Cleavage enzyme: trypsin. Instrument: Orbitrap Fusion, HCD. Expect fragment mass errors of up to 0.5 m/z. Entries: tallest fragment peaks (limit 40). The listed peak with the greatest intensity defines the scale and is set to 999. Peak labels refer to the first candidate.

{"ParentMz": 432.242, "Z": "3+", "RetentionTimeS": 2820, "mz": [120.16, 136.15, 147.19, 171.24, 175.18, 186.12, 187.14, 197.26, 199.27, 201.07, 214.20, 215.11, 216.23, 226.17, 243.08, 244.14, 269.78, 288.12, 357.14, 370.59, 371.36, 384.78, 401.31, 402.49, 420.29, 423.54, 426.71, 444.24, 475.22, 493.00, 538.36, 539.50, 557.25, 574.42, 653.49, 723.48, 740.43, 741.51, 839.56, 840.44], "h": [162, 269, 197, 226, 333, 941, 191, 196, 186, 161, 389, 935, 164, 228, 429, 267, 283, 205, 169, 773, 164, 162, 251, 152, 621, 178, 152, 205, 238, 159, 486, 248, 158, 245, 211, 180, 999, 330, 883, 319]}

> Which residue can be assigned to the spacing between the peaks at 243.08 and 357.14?
The spacing comes out at 114.06. That corresponds to asparagine (N), residue mass 114.04.

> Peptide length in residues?
The peptide has 11 residues.

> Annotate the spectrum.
{"175.18": "y1+ +R", "288.12": "y2+ +L", "401.31": "y3+ +L", "538.36": "y4+ +H", "653.49": "y5+ +D", "740.43": "y6+ +S", "370.59": "y6++", "839.56": "y7+ +V", "420.29": "y7++", "243.08": "b2+ +LE", "357.14": "b3+ +N", "215.11": "a2+", "741.51": "y6+ 13C", "840.44": "y7+ 13C"}

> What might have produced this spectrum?
LENVVSDHLLR
Conf.: firm, 99%
Also possible: nothing close

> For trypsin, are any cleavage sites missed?
None were missed.

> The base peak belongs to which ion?
The peak at m/z 740.43 is assigned to y6+, which represents the last 6 residues (SDHLLR), charge 1+.

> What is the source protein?
DUF2218 domain-containing protein (KEC54_19070, A0AAX3WB42), residues 71 to 81 (not unique: other genes encoding it, 1).

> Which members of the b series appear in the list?
b2 and b3.